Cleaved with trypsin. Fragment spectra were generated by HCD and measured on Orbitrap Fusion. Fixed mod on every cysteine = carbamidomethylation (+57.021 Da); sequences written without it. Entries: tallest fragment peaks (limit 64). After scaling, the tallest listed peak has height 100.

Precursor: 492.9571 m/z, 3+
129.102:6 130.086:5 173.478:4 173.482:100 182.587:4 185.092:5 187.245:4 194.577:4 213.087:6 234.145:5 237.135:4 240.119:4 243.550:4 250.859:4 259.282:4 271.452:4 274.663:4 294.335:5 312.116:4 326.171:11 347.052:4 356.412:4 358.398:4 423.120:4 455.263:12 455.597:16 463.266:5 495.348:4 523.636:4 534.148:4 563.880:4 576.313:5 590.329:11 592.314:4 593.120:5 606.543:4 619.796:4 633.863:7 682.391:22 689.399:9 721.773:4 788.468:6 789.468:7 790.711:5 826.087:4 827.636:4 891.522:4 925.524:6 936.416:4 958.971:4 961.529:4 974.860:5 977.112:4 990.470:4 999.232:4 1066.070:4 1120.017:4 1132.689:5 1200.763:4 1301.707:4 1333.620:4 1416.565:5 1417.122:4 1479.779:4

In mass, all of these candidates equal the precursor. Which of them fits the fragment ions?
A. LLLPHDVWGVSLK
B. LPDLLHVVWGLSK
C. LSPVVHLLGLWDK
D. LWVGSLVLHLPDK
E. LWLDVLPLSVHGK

B, peptide LPDLLHVVWGLSK. The matched b and y ions number 3 for A, 9 for B, 1 for C, 1 for D and 1 for E.

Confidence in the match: almost certain, 99%
Peaks accounted for: 129.102 y1-H2O, 130.086 y1-NH3, 234.145 y2, 326.171 b3, 455.263 y12+++, 455.597 y12+++ M+1, 463.266 y8++, 576.313 internal PDLLH, 590.329 y5, 633.863 y11++, 682.391 y12++, 689.399 b6, 788.468 b7, 925.524 y8